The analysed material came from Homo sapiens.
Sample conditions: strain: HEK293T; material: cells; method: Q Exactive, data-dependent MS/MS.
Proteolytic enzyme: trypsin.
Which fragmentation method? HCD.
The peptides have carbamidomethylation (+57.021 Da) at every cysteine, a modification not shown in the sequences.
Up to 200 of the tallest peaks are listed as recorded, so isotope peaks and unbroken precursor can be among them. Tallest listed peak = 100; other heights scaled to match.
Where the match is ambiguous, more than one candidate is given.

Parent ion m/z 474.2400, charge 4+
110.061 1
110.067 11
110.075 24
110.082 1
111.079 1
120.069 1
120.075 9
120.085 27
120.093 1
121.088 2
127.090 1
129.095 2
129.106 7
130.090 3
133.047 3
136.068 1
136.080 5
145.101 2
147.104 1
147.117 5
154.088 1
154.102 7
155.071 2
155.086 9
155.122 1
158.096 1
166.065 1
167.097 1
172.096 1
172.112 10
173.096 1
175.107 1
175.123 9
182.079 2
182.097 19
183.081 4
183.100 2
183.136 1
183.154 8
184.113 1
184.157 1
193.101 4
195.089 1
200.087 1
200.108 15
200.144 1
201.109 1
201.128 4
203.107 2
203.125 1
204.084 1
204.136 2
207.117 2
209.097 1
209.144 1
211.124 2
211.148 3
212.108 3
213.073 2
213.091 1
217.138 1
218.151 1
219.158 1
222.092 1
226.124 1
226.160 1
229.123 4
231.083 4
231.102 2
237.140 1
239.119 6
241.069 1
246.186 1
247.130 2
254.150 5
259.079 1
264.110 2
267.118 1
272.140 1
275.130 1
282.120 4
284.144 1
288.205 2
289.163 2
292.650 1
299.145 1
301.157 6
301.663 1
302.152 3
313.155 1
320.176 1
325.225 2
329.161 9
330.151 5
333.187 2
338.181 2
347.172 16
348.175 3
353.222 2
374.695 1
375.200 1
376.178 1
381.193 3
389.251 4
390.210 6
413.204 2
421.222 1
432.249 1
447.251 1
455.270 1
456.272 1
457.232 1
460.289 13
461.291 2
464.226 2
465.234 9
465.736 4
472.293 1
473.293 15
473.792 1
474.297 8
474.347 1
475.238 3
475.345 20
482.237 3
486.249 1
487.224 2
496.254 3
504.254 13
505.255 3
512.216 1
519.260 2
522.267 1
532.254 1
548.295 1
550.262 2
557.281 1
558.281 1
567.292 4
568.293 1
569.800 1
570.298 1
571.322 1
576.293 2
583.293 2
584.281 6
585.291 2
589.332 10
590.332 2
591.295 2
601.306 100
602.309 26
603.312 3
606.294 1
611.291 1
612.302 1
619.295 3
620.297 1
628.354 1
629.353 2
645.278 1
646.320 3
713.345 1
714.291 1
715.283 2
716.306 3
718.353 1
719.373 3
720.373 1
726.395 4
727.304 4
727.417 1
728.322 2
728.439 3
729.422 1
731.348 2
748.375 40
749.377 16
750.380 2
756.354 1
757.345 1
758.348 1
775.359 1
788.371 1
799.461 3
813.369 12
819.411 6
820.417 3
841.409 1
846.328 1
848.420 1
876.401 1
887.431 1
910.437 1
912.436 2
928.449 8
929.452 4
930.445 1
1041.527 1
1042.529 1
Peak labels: y2 +LR = 288.205 | y3 +T = 389.251 | y4 +A = 460.289 | y5 +E = 589.332 | y6 +H = 726.395 | y7 +D = 841.409 | y8 +S = 928.449 | y9 +L = 1041.527 | y10++ +P = 569.800 | b2 +(carb)-TH = 282.120 | b3 +V = 381.193 | b4 +T = 482.237 | b5 +H = 619.295 | b6 +H = 756.354 | y5-H2O = 571.322 | y8-H2O = 910.437 | y13-H2O++ = 748.375 | b2-H2O = 264.110 | b4-H2O = 464.226 | y4 isotope = 461.291 | y10++ isotope = 570.298 | y5 isotope = 590.332 | b5 isotope = 620.297 | y8 isotope = 929.452 | y9 isotope = 1042.529
What it could be: {"(carb)-THVTHHPLSDHEATLR": "50%", "(carb)-THVTHHPISDHEATLR": "50%"}
The sequence fits with Ile and with Leu.